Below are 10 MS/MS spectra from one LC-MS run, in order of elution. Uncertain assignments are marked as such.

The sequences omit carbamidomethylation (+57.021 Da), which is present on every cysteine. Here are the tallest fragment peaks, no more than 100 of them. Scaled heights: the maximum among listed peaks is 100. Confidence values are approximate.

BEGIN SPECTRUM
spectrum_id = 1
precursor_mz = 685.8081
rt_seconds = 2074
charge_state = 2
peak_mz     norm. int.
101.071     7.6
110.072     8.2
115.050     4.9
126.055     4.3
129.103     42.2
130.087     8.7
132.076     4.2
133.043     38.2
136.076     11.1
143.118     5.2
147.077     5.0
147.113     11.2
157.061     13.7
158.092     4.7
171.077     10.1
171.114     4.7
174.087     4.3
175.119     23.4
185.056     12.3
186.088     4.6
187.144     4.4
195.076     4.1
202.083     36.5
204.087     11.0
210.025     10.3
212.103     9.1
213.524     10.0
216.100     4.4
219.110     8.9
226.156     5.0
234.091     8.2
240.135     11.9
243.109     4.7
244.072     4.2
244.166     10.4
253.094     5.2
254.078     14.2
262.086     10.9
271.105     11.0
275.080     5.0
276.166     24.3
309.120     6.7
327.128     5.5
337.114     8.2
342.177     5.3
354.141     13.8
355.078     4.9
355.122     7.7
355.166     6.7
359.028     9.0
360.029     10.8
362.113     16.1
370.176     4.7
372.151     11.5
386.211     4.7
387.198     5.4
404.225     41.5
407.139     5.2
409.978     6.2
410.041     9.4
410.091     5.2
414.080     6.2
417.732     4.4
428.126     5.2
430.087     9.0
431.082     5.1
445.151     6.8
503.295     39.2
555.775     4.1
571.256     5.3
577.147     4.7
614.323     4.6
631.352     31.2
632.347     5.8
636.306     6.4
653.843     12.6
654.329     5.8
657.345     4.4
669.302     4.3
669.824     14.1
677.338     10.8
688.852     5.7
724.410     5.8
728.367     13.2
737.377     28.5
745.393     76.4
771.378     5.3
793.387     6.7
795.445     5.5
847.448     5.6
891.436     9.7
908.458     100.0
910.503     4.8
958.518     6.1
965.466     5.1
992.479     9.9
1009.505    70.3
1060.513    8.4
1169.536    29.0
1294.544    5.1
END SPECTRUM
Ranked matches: none found

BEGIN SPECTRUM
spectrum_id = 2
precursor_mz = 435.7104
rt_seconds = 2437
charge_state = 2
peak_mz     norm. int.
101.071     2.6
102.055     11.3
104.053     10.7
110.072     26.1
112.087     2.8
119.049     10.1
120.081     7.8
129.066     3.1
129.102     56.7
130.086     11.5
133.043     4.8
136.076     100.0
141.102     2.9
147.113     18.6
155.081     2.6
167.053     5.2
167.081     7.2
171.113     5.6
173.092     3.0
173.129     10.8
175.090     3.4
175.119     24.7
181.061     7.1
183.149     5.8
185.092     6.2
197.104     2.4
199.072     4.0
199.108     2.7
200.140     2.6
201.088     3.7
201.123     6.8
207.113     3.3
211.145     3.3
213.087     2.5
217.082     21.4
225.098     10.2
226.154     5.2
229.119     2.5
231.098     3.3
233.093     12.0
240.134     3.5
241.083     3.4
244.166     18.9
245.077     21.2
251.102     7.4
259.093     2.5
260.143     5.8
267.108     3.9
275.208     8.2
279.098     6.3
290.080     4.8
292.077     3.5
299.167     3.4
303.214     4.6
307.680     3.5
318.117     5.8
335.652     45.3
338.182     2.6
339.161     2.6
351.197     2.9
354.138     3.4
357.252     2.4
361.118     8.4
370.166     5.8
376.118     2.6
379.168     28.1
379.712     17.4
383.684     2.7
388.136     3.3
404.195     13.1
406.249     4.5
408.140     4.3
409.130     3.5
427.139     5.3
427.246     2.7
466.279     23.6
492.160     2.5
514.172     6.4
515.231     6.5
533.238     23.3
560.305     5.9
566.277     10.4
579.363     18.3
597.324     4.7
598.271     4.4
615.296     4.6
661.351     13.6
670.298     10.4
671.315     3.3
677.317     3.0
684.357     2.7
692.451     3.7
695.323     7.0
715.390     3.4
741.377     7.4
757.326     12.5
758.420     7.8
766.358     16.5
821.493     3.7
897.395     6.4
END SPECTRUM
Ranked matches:
- ESHCLPK | medium
Labelled peaks: 147.11 y1, 244.17 y2, 357.25 y3, 741.38 y6, 217.08 b2, 354.14 b3, 514.17 b4, 129.10 y1-H2O, 130.09 y1-NH3, 226.15 y2-H2O, 199.07 b2-H2O, 102.06 a1, 110.07 imm. H, 133.04 imm. C(cam)
Likely interfering peptide: YDEMAECMKK, charge 3, m/z 435.52; its peaks: 275.21 y2, 279.10 b2, 406.25 y3, 408.14 b3, 566.28 y4, 695.32 y5, 766.36 y6, 897.40 y7

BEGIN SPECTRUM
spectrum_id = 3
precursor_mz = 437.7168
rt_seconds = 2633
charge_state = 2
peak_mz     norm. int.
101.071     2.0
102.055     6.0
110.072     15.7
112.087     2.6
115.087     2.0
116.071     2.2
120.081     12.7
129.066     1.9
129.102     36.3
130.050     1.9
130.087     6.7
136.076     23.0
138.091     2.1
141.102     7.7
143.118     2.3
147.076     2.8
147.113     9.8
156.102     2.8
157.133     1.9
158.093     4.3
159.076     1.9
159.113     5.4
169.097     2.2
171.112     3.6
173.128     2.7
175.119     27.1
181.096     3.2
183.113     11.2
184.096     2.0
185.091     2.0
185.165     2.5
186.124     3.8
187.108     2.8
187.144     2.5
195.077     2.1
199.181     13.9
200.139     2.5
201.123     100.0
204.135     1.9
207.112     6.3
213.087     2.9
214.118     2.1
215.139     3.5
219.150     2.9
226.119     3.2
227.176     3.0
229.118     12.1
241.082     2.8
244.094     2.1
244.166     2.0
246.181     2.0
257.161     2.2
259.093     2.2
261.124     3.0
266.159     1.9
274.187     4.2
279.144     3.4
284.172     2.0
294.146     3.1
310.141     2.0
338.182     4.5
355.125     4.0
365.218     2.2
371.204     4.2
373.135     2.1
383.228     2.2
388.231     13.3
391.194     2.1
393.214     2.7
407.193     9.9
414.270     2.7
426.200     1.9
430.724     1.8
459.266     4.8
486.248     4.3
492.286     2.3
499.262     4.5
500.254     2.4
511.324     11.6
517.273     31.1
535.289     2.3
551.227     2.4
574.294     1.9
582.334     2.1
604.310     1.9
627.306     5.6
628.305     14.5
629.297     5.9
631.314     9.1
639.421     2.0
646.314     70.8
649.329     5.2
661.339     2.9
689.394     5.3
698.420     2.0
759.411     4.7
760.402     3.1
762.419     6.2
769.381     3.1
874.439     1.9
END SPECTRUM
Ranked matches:
- DLEENVR | high
Modified residues: none; Explained intensity: 47%
Labelled peaks: 175.12 y1, 274.19 y2, 388.23 y3, 517.27 y4, 646.31 y5, 229.12 b2, 158.09 y1-NH3, 257.16 y2-NH3, 371.20 y3-NH3, 499.26 y4-H2O, 628.31 y5-H2O, 201.12 a2, 186.12 internal NV-CO, 214.12 internal NV, 241.08 internal EE-H2O, 244.09 internal EN, 259.09 internal EE, 355.13 internal EEN-H2O, 373.14 internal EEN, 102.06 imm. E, 112.09 imm. R-NH3

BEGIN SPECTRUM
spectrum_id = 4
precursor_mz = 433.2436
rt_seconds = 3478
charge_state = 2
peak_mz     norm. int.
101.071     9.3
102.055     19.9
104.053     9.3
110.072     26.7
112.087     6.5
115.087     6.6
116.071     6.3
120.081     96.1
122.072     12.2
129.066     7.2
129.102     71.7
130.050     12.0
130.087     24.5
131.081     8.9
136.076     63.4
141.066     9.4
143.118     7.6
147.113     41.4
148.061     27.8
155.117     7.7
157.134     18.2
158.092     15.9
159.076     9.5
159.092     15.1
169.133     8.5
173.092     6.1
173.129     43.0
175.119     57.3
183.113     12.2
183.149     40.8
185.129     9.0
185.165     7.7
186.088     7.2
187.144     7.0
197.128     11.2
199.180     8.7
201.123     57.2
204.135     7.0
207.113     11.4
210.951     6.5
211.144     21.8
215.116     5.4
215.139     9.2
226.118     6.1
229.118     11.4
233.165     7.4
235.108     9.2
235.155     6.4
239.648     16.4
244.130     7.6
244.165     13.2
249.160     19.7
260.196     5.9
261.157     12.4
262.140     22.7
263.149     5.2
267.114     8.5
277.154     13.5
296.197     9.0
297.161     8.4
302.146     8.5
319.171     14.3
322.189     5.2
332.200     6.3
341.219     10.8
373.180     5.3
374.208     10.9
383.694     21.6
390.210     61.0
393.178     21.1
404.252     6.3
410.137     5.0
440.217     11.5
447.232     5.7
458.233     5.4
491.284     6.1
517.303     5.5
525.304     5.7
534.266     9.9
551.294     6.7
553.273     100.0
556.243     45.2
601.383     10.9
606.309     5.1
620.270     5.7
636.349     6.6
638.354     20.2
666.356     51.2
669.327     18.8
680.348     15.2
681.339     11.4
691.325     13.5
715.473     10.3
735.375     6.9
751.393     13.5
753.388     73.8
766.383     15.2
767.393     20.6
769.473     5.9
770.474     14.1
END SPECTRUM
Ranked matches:
- TLYLNNK | low
Labelled peaks: 147.11 y1, 261.16 y2, 215.14 b2, 491.28 b4, 129.10 y1-H2O, 130.09 y1-NH3, 244.13 y2-NH3, 374.21 y6-NH3^2, 197.13 b2-H2O, 187.14 a2, 136.08 imm. Y

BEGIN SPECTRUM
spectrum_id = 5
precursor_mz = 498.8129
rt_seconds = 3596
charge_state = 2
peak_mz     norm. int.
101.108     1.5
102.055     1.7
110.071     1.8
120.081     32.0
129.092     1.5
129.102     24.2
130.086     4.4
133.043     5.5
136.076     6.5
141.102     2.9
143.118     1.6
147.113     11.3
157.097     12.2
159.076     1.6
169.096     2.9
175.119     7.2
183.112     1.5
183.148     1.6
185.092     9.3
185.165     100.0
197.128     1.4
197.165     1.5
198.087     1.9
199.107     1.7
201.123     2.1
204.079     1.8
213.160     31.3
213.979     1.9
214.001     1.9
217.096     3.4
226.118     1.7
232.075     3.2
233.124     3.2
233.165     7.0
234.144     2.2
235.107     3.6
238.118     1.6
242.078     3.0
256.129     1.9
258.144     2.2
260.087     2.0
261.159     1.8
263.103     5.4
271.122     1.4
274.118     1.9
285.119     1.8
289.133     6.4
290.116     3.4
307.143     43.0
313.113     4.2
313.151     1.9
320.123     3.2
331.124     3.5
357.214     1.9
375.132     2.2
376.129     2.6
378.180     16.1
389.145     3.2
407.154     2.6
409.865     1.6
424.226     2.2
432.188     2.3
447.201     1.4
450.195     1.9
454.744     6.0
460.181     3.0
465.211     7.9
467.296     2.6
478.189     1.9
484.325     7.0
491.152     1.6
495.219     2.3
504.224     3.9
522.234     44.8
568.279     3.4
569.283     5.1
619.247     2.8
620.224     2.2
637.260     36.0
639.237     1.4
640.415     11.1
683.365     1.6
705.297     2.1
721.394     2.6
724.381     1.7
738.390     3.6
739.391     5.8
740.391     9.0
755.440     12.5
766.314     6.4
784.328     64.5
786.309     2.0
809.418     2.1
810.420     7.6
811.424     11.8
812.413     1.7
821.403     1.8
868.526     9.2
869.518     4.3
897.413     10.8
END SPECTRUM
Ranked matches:
- KLDGVPVIR | medium
Labelled peaks: 175.12 y1, 484.33 y4, 640.42 y6, 755.44 y7, 868.53 y8, 357.21 b3, 467.30 y4-NH3, 199.11 b4-NH3^2, 101.11 a1

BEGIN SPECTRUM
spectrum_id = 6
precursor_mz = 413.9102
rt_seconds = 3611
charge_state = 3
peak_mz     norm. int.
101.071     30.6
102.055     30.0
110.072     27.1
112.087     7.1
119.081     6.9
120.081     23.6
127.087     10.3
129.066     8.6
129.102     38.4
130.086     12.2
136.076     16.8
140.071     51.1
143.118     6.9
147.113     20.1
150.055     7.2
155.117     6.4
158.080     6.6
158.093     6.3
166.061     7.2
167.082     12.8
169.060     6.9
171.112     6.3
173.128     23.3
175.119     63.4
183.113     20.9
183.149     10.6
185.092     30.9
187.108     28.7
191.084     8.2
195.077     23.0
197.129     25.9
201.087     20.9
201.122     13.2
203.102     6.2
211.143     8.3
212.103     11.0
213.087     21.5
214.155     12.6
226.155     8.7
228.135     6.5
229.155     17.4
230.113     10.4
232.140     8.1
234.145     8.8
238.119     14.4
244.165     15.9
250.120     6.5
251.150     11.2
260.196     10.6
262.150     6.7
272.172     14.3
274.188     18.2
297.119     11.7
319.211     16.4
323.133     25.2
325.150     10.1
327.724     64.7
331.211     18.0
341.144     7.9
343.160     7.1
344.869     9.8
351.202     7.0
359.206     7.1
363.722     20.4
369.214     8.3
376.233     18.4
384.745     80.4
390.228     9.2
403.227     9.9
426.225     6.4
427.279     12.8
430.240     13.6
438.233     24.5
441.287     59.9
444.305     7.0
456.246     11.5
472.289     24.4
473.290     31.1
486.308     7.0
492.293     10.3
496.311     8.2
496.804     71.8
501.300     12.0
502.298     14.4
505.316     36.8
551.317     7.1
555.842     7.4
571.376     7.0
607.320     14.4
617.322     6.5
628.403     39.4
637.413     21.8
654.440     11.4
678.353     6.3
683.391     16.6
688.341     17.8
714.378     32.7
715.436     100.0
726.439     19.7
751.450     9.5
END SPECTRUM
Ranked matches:
- ETQINPLLRR | high
Modified residues: none; Explained intensity: 32%
Labelled peaks: 175.12 y1, 444.31 y3, 654.44 y5, 327.72 y5^2, 384.75 y6^2, 441.29 y7^2, 505.32 y8^2, 555.84 y9^2, 158.09 y1-NH3, 427.28 y3-NH3, 637.41 y5-NH3, 319.21 y5-NH3^2, 751.45 y6-NH3, 376.23 y6-NH3^2, 496.80 y8-NH3^2, 213.09 b2-H2O, 341.14 b3-H2O, 102.06 a1, 203.10 a2, 101.07 imm. Q, 112.09 imm. R-NH3
Likely interfering peptide: NYLHPDVEVR, charge 3, m/z 414.55; its peaks: 274.19 y2, 403.23 y3, 502.30 y4, 617.32 y5, 714.38 y6

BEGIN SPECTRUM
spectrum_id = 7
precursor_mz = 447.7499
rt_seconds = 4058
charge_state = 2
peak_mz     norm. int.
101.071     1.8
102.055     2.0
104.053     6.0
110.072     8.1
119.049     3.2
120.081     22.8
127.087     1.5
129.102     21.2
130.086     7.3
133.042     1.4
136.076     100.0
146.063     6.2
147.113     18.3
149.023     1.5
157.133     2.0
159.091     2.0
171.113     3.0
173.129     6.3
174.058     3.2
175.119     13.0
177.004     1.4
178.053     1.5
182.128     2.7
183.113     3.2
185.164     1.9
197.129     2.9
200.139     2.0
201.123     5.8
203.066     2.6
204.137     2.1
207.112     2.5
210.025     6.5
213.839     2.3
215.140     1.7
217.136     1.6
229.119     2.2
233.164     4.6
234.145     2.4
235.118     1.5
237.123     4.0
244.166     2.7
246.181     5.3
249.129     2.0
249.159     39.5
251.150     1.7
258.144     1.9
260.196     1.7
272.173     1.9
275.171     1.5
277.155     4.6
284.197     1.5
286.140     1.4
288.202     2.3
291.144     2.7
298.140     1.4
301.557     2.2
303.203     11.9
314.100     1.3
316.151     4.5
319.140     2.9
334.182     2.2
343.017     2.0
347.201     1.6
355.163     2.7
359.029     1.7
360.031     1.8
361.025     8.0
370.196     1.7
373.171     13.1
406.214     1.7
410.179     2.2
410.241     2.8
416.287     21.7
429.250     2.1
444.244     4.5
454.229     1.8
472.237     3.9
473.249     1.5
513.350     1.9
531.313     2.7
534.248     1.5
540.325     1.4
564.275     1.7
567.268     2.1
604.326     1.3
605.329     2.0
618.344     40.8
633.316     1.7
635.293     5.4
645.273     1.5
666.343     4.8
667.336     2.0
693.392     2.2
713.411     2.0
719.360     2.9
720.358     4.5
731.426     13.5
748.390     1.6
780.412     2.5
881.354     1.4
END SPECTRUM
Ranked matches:
- YLSDLGVK | high
Modified residues: none; Explained intensity: 59%
Labelled peaks: 147.11 y1, 246.18 y2, 303.20 y3, 416.29 y4, 531.31 y5, 618.34 y6, 731.43 y7, 277.16 b2, 748.39 b7, 129.10 y1-H2O, 130.09 y1-NH3, 249.16 a2, 171.11 internal LG, 173.13 internal LS-CO, 183.11 internal LS-H2O, 201.12 internal LS, 203.07 internal SD, 229.12 internal DL, 286.14 internal DLG, 298.14 internal LSD-H2O, 316.15 internal LSD, 373.17 internal SDLG, 136.08 imm. Y

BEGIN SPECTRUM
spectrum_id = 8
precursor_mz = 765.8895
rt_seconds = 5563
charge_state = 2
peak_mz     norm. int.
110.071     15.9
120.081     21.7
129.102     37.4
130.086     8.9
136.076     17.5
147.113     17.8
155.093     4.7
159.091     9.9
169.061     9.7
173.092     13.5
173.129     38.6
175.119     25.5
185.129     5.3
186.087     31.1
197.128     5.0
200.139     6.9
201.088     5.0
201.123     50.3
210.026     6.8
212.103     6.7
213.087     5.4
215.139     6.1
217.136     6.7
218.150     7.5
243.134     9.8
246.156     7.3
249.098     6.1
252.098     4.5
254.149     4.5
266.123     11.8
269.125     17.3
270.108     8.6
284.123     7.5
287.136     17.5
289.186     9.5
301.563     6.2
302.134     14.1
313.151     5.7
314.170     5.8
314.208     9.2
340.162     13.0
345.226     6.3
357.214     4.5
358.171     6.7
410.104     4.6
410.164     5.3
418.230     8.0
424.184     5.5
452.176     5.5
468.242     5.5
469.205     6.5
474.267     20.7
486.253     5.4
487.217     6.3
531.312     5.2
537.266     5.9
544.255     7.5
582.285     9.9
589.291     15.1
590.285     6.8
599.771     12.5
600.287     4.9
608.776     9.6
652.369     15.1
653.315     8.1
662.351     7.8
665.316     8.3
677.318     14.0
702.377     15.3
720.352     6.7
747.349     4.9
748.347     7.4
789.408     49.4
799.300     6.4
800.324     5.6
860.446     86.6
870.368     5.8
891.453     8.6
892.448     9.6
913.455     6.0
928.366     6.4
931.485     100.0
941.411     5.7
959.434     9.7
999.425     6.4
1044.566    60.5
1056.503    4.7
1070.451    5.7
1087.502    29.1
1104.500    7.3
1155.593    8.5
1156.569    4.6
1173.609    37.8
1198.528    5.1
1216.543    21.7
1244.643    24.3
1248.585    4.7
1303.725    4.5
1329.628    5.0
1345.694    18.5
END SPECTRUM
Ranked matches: unidentified

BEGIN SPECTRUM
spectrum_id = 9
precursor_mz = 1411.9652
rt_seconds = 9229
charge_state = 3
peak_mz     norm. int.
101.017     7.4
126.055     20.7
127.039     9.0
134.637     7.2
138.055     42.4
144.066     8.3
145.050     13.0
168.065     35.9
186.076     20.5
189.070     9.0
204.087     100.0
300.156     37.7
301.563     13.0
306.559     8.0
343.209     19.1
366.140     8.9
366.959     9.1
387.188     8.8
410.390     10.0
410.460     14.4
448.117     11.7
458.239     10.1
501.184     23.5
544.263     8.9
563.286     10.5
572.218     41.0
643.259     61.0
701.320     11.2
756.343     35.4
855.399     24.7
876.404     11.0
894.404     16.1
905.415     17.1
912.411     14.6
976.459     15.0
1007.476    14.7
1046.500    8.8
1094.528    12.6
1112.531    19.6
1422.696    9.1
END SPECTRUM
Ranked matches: no reliable match

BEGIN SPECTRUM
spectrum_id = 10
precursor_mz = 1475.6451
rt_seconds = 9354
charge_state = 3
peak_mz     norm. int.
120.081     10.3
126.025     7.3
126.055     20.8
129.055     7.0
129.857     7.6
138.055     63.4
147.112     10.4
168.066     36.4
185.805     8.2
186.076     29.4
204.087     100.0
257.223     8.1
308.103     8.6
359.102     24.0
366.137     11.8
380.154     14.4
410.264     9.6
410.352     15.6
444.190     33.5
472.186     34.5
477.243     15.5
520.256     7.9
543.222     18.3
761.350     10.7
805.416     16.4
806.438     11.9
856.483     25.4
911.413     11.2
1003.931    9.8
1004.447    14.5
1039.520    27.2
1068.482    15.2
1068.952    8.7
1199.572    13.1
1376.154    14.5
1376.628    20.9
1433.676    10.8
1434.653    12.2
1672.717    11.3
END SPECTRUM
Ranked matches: no peptide assigned

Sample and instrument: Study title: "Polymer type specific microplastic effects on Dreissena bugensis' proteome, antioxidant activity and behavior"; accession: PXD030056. Taxon: Dreissena rostriformis bugensis. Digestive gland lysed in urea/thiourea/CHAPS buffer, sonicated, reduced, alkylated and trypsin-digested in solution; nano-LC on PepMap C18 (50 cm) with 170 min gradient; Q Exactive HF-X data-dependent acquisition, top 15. The peptides result from digestion with trypsin. Measurements were performed with Q Exactive HF-X as the instrument.